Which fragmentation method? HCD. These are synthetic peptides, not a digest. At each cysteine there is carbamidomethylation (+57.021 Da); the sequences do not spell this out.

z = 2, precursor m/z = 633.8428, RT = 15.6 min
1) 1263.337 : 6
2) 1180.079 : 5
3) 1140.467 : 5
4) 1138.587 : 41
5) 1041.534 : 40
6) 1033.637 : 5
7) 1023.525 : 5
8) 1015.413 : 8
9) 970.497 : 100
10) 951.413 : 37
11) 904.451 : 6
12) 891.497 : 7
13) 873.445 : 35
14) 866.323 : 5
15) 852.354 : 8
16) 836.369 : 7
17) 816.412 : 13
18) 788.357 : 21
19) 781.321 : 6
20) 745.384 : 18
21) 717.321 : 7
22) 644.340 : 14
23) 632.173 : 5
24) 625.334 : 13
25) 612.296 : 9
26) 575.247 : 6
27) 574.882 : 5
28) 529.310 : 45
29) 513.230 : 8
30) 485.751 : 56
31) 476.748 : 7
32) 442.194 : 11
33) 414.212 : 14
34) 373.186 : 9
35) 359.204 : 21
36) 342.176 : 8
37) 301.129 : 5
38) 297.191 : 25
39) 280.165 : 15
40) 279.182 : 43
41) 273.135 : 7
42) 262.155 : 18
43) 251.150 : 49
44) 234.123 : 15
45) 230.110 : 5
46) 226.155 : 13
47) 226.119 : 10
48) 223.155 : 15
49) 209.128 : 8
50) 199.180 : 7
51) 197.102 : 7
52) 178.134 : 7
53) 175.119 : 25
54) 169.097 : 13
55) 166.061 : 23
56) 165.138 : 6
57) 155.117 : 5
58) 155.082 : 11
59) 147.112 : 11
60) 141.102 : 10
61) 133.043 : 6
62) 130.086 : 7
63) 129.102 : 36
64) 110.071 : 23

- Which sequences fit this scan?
  1. KPAPGATDAVPSR, 99%

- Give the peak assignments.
  y10	970.497
y10(2+)	485.751
y5	529.310
b3-H2O	279.182
y12	1138.587
y11	1041.534
y9	873.445
y1	175.119
b3	297.191
y3	359.204
y2	262.155
y7	745.384
b3-NH3	280.165
y6	644.340
int. PA	169.097
p-NH3(2+)	625.334
b2	226.155
int. PG	155.082
int. PGATD	442.194
int. PA-CO	141.102
int. APG	226.119
y3-NH3	342.176
b2-NH3	209.128
int. PGATDA	513.230
y10-H2O(2+)	476.748
y11-H2O	1023.525